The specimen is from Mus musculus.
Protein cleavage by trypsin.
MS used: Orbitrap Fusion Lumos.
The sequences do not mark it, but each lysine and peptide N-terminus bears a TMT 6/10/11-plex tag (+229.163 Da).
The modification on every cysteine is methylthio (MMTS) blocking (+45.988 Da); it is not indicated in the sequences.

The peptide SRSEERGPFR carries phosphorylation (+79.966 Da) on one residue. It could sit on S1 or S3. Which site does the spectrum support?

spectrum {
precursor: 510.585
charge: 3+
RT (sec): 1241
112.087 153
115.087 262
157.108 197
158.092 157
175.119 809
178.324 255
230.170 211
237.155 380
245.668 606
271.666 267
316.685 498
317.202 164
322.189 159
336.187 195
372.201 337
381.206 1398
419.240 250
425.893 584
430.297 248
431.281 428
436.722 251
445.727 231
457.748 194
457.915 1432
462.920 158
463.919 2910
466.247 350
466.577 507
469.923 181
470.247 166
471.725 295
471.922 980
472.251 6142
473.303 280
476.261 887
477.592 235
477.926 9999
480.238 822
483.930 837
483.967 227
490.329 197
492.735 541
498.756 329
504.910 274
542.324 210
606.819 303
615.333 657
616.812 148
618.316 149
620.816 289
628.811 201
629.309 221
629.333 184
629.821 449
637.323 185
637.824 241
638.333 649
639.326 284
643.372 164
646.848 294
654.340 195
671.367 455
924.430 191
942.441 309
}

b2(2+) at 237.155, b1 at 317.202 and b2 at 473.303 can be matched with the modification on S3, but not with it on S1. S3 is the modified position, so the peptide reads SRS(ph)EERGPFR.

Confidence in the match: confident, 99%
Fragment annotation: 112.087 = imm(R-17), 157.108 = y1-18, 158.092 = y1-17, 175.119 = y1, 230.170 = intact tag, 237.155 = b2(2+), 271.666 = b3-98(2+), 316.685 = y5(2+), 317.202 = b1, 322.189 = y2, 336.187 = b4-98(2+), 372.201 = y6-18(2+), 381.206 = y6(2+), 419.240 = y3, 436.722 = y7-18(2+), 445.727 = y7(2+), 473.303 = b2, 476.261 = y4, 477.926 = precursor-98(3+), 480.238 = y8-98(2+), 504.910 = precursor-17(3+), 542.324 = b3-98, 615.333 = y5-17, 629.333 = b9-98(2+), 671.367 = b4-98